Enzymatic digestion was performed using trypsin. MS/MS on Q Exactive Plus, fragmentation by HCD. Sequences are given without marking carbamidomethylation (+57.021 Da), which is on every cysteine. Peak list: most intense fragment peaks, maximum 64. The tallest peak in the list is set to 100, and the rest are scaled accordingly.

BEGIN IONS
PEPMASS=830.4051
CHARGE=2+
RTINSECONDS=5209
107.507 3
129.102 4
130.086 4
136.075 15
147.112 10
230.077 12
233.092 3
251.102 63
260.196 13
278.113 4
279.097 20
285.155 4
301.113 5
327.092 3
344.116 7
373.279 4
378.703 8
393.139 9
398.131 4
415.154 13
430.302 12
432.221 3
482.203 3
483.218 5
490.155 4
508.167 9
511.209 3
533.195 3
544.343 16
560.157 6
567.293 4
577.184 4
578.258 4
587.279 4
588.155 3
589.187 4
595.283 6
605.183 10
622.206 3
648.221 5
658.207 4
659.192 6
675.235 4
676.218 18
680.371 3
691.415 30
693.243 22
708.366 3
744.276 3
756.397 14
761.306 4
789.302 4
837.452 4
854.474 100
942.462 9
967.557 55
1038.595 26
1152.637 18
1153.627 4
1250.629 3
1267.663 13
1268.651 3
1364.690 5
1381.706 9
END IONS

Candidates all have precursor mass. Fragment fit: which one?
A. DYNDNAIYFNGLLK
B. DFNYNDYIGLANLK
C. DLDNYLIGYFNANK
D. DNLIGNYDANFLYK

A, sequence DYNDNAIYFNGLLK. The b and y ion matches total 17 for A, 2 for B, 1 for C and 2 for D.

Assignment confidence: near certain, 99%
Ions assigned: 854.474 y7 | 251.102 a2 | 967.557 y8 | 691.415 y6 | 1038.595 y9 | 693.243 b6 | 279.097 b2 | 1152.637 y10 | 676.218 b6-NH3 | 544.343 y5 | 136.075 Y immonium | 1267.663 y11 | 260.196 y2 | 415.154 internal NDNA | 230.077 internal ND | 430.302 y4 | 147.112 y1 | 605.183 b5-NH3 | 1381.706 y12 | 393.139 b3 | 508.167 b4 | 344.116 internal NDN | 301.113 internal DNA | 1364.690 y12-NH3 | 129.102 y1-H2O | 278.113 internal YN | 285.155 internal NGL | 789.302 b7-NH3 | 837.452 y7-NH3 | 675.235 b6-H2O | 130.086 y1-NH3 | 373.279 y3 | 490.155 b4-H2O | 1250.629 y11-NH3 | 622.206 b5 | 432.221 internal FNGL | 482.203 internal YFNG